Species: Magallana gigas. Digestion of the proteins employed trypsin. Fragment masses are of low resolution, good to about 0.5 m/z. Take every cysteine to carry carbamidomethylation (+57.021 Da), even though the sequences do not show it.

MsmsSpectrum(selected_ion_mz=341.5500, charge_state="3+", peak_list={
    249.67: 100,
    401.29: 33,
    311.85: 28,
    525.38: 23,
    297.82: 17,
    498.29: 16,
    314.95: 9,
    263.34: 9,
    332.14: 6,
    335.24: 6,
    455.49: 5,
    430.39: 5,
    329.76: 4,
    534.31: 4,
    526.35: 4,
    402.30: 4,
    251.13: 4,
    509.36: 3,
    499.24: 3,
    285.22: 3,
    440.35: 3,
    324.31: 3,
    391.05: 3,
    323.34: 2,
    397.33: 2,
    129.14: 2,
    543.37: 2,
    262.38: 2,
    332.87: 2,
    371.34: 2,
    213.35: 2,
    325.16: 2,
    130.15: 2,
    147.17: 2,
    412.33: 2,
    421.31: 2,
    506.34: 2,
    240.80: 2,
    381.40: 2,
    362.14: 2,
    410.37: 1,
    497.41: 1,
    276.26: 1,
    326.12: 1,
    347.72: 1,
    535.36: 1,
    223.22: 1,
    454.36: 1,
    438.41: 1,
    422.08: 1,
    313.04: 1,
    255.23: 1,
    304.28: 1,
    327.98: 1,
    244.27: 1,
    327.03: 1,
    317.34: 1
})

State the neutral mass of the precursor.
That works out to 1021.628 Da: (m/z − 1.00728) × 3.

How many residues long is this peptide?
Residue count: 9.

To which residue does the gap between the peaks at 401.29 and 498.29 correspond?
The two peaks differ by 97.00; this matches proline (P), residue mass 97.05.

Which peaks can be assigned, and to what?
{"401.29": "y3", "498.29": "y4", "249.67": "y4²⁺", "285.22": "y5²⁺", "455.49": "y8²⁺", "525.38": "b5", "263.34": "b5²⁺", "311.85": "b6²⁺", "323.34": "b3-H2O", "402.30": "y3 iso1", "499.24": "y4 iso1", "526.35": "b5 iso1"}

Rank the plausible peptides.
IKVIAPPER
Confidence: 85%

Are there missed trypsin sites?
1; cleavage was missed after K2.

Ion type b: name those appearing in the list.
b5 and b6.

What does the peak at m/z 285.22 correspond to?
It is y5²⁺ at m/z 285.22: the last 5 residues (APPER), charge 2+.

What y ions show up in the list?
y3, y4, y5 and y8.